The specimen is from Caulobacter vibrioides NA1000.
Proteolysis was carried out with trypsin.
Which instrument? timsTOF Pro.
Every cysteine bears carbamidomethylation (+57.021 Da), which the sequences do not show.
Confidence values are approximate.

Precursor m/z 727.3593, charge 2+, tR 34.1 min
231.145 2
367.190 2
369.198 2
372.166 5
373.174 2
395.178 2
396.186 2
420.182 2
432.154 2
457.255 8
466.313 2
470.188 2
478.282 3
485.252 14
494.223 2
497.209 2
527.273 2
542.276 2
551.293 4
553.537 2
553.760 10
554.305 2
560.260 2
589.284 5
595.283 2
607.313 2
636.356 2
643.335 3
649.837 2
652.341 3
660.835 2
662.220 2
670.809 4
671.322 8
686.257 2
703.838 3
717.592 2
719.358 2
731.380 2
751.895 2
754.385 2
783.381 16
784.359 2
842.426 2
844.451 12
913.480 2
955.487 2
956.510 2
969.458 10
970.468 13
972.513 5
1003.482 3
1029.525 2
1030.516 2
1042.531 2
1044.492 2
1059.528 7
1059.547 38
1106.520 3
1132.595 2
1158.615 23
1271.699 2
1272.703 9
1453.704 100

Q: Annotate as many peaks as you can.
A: 551.293 = y4; 652.341 = y5; 783.381 = y6; 969.458 = y7; 1106.520 = y8; 553.760 = y8++; 589.284 = y9++; 670.809 = y10++; 485.252 = b4; 671.322 = b5; 784.359 = b6-H2O; 457.255 = a4; 643.335 = a5; 1453.704 = parent; 372.166 = internal YAH

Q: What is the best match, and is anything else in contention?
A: LYAHWMTVNYR (confident, 99%)

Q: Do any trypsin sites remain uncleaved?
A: Zero missed sites.

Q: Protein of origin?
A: GDP-mannose 4,6-dehydratase (gmd, O85352), residues 157 to 167.

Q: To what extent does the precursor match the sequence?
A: We calculate m/z 727.3559, so the error is +4.7 ppm.